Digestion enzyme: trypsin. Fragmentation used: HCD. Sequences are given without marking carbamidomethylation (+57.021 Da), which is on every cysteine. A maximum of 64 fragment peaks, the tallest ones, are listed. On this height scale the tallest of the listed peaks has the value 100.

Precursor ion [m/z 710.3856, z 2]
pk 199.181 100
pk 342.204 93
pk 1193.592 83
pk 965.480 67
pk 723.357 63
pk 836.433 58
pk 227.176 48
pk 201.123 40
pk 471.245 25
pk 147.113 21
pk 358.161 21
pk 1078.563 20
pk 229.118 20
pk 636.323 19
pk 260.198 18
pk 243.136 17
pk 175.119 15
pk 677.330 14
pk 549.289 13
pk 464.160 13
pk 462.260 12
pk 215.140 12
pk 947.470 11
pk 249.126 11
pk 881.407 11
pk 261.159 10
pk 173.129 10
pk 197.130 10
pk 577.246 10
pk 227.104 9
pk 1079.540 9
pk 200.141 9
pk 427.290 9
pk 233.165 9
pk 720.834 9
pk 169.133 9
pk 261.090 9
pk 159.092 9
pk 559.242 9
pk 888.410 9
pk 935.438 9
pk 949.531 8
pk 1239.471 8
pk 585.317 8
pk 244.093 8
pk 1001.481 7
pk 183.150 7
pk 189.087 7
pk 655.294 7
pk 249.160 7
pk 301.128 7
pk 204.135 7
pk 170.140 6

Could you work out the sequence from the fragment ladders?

For the precursor at m/z 710.3856 in charge state 2+, the neutral mass is 1418.757 Da.

y ladder from the C-terminus, baseline water + proton = 19.018:
y1 147.113: +128.095 = K
y2 260.198: +113.085 = L/I
y4 462.260: +202.062 = a gap, perhaps A + M, or D + S
y5 549.289: +87.029 = S
y6 636.323: +87.034 = S
y7 723.357: +87.034 = S
y8 836.433: +113.076 = L/I
y9 965.480: +129.047 = E
y10 1078.563: +113.083 = L/I
y11 1193.592: +115.029 = D
Delta (MH+ - last y): 226.17 = maybe L/I + L/I

b ions: N-terminus first, starting mass one proton (1.007):
b2 227.176: +226.169 = maybe L/I + L/I
b3 342.204: +115.028 = D

Combined: [226.169 Da]DLELSSS[202.062 Da]LK. These steps give only the mass of each gap. I and L are not distinguished.

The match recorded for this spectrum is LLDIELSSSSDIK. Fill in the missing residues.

226.169: LL, 226.168 by calculation
202.062: SD, 202.059 by calculation
Calculated mass 1418.750 Da; observed 1418.757 Da.

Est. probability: 99%
Identified fragments: {"147.113": "y1", "173.129": "int(LS-CO)", "199.181": "a2", "201.123": "int(LS)", "215.140": "int(IE-CO)", "227.176": "b2", "229.118": "int(LD)", "243.136": "int(IE)", "260.198": "y2", "342.204": "b3", "358.161": "int(DIE)", "462.260": "y4", "471.245": "int(LDIE)", "549.289": "y5", "636.323": "y6", "723.357": "y7", "836.433": "y8", "947.470": "y9-H2O", "965.480": "y9", "1078.563": "y10", "1193.592": "y11"}